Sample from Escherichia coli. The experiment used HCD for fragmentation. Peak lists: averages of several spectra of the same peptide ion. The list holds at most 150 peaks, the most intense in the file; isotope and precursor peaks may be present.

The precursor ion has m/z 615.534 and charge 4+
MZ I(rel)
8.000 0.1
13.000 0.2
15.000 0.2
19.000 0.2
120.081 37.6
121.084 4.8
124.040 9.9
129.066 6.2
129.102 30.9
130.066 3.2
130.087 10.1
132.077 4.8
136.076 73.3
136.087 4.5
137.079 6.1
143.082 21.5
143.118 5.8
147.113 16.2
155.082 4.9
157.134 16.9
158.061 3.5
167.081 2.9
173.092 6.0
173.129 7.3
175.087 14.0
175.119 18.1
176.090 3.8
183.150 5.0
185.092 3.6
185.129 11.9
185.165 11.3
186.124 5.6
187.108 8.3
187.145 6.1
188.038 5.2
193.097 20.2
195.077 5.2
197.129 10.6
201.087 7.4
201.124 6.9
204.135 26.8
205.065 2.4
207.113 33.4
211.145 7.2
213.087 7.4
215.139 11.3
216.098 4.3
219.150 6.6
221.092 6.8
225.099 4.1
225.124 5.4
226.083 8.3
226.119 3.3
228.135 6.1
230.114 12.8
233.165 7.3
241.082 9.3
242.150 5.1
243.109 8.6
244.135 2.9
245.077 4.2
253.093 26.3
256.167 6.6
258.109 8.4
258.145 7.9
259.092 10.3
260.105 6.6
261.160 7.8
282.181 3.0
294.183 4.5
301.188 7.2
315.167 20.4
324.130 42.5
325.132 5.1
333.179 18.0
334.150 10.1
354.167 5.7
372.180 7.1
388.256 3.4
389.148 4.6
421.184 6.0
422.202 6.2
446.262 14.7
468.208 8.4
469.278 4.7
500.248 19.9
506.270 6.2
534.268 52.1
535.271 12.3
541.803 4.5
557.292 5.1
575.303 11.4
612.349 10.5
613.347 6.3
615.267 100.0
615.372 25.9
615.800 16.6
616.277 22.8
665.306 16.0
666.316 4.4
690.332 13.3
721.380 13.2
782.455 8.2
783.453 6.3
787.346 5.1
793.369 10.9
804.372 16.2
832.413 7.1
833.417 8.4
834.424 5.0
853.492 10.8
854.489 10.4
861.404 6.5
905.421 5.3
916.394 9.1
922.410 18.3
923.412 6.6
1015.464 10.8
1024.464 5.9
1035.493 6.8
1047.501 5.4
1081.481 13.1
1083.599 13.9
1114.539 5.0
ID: DHAPLMQEINQTGGYNDEIEGK
Confidence: near certain
Mods: none
Chemical formula: C103H159N29O39S
Calculated mass: 2458.1071 Da
Share of listed intensity explained: 39%
Species: Escherichia coli
Residues whose order the peaks leave open: D1-H2, N10-T12, G14-Y15
Annotation:
y1	147.113
y2	204.135
y3	333.179
y4	446.262
y5	575.303
y6	690.332
y7	804.372
y9	1024.464
y10	1081.481
b2	253.093
b3	324.130
b4	421.184
b5	534.268
b6	665.306
b7	793.369
b8	922.410
b9	1035.493
y1-H2O	129.102
y1-NH3	130.087
y2-H2O	186.124
y2-NH3	187.108
y3-H2O	315.167
y5-H2O	557.292
y7-NH3	787.346
a2	225.099
a5	506.270
internal TGG	216.098
internal APL	282.181
internal EIE-H2O	354.167
internal EIE	372.180
internal MQE	389.148
immonium Y	136.076
immonium Y iso1	137.079
b3 iso1	325.132
b5 iso1	535.271
b6 iso1	666.316
b8 iso1	923.412